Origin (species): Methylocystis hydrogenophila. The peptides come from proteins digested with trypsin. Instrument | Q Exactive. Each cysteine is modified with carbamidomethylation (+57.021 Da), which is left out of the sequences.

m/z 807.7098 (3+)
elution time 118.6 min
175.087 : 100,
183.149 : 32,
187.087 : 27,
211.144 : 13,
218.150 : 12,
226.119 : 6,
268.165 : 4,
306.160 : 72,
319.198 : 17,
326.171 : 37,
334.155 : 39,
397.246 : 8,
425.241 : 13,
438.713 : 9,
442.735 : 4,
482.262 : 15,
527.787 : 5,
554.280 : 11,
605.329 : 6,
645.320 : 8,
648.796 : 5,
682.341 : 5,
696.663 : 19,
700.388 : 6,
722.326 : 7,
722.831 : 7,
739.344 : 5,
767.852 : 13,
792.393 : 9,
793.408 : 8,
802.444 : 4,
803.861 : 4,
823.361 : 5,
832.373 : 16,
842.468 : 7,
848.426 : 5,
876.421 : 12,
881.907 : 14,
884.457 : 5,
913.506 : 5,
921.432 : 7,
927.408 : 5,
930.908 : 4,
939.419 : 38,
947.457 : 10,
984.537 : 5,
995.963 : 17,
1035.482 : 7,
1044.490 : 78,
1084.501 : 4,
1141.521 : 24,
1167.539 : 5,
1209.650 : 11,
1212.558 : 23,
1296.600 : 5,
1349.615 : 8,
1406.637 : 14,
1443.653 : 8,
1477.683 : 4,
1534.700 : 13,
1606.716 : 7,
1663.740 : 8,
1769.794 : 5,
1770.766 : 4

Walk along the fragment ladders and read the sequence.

Charge 3+ and m/z 807.7098 put the neutral mass of the precursor at 2420.108 Da.

y fragments, read from the C-terminus, starting with one water and one proton (19.018):
y2 218.150: +199.132 = possibly A + K
y3 319.198: +101.048 = T
y4 482.262: +163.064 = Y
y5 645.320: +163.058 = Y
y6 792.393: +147.073 = F
y7 921.432: +129.039 = E
y8 1084.501: +163.069 = Y
y9 1141.521: +57.020 = G
y10 1212.558: +71.037 = A
y11 1349.615: +137.057 = H
y12 1406.637: +57.022 = G
y13 1477.683: +71.046 = A
y14 1534.700: +57.017 = G
y15 1663.740: +129.040 = E
The gap from the last y ion to the whole peptide (MH+) is 757.37, which corresponds to an unresolved gap

Result: [gap 757.37]EGAGHAGYEFYYT[gap 199.132], incomplete where a mass is shown.

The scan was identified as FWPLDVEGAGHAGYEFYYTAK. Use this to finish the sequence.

The gap of 757.37 is FWPLDV, calculated 757.380.
The gap of 199.132 is AK, calculated 199.132.
Its calculated mass is 2420.111 Da, and the precursor gives 2420.108.

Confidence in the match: 99%
Ion assignments:
218.150	y2
319.198	y3
482.262	y4
645.320	y5
792.393	y6
921.432	y7
1084.501	y8
1141.521	y9
1212.558	y10
1349.615	y11
1406.637	y12
1477.683	y13
739.344	y13 2+
1534.700	y14
767.852	y14 2+
1663.740	y15
832.373	y15 2+
881.907	y16 2+
939.419	y17 2+
995.963	y18 2+
1044.490	y19 2+
696.663	y19 3+
334.155	b2
823.361	y15-H2O 2+
930.908	y17-NH3 2+
1035.482	y19-H2O 2+
306.160	a2
183.149	internal PL-CO
211.144	internal PL
326.171	internal PLD
425.241	internal PLDV
554.280	internal PLDVE